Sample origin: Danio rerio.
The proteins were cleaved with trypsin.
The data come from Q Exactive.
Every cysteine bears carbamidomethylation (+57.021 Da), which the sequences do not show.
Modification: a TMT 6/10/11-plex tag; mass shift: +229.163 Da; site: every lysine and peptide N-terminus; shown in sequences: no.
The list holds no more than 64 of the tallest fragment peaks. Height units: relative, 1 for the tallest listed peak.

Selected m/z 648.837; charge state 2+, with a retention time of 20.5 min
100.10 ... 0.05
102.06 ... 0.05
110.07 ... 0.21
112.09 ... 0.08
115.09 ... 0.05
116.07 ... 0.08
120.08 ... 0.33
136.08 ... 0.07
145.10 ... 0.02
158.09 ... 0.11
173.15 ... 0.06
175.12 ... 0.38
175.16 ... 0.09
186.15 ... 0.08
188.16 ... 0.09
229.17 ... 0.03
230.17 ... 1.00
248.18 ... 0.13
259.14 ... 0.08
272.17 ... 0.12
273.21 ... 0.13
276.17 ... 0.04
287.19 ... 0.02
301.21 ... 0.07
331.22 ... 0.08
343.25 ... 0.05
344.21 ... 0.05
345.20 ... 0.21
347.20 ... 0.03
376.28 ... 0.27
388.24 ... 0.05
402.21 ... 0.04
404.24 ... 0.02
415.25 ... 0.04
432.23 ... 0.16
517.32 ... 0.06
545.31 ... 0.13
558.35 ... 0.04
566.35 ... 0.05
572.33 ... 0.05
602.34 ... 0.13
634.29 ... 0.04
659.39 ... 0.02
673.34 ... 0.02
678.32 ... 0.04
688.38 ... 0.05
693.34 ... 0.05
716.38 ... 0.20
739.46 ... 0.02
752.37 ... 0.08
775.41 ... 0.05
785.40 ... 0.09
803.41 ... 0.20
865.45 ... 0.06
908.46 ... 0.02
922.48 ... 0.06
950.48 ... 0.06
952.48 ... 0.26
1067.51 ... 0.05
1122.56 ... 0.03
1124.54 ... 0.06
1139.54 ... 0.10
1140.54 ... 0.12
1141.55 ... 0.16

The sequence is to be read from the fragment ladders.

Neutral mass 1295.659 Da (precursor m/z 648.837, 2+).

From the C-terminus, the y series, with water plus one proton (19.018) as its origin:
y1 175.12: +156.10 = R
y2 276.17: +101.05 = T
y3 347.20: +71.03 = A
y? 752.37: +405.17 = an open gap
y? 865.45: +113.08 = L/I
y? 952.48: +87.03 = S
From the last y ion to the intact peptide (MH+): 344.19 = D with the terminal +229.16

The b series is read from the N-terminus and starts from a proton (1.007):
b1 345.20: +344.19 = D with the terminal +229.16
b2 432.23: +87.03 = S
b3 545.31: +113.08 = L/I
b4 602.34: +57.03 = G
b5 716.38: +114.04 = N
b6 803.41: +87.03 = S
b7 950.48: +147.07 = F
b9 1122.56: +172.08 = a mass that would fit A + T
Subtracting water and the last b ion from MH+: 156.10 = R

The matched peptide reads DSIGNSFATR and has a calculated mass of 1295.667 Da. The ladders do not distinguish L from I.

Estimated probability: 0.99
Ions assigned: 175.12: y1, 276.17: y2, 347.20: y3, 752.37: y7, 865.45: y8, 952.48: y9, 345.20: b1, 432.23: b2, 545.31: b3, 602.34: b4, 716.38: b5, 803.41: b6, 950.48: b7, 1122.56: b9, 158.09: y1-NH3, 259.14: y2-NH3, 678.32: y6-NH3, 785.40: b6-H2O, 404.24: a2, 517.32: a3, 688.38: a5, 775.41: a6, 922.48: a7, 112.09: imm. R-NH3, 120.08: imm. F, 230.17: intact tag